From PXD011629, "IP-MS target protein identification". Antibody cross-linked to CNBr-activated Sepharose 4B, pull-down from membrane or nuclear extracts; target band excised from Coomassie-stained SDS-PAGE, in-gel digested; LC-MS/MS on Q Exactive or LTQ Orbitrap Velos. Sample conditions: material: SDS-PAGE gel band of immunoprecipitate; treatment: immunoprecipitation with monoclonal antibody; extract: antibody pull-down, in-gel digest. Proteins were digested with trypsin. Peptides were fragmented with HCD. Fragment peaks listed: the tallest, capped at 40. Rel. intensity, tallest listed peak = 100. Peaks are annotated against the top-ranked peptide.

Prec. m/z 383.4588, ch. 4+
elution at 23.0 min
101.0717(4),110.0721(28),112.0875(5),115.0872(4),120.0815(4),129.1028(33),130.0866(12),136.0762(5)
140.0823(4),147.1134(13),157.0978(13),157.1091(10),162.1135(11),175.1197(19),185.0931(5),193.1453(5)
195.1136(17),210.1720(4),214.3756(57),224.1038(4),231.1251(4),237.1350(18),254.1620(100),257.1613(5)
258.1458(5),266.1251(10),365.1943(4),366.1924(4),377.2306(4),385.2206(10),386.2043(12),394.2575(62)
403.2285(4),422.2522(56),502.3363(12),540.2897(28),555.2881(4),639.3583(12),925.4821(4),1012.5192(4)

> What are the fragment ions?
147.1134 y1+, 403.2285 y3+, 540.2897 y4+, 639.3583 y5+, 925.4821 y8+, 1012.5192 y9+, 555.2881 y10++, 254.1620 b2+, 422.2522 b4+, 129.1028 y1-H2O+, 130.0866 y1-NH3+, 257.1613 y2-H2O+, 258.1458 y2-NH3+, 385.2206 y3-H2O+, 386.2043 y3-NH3+, 237.1350 b2-NH3+, 394.2575 a4+, 157.0978 internal PS-CO, 185.0931 internal PS, 195.1136 internal PP, 266.1251 internal HQ, 365.1943 internal QVH, 101.0717 immonium Q, 110.0721 immonium H, 112.0875 immonium R-NH3

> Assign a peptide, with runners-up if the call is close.
  RPPAPSGTQVHQQK [99%]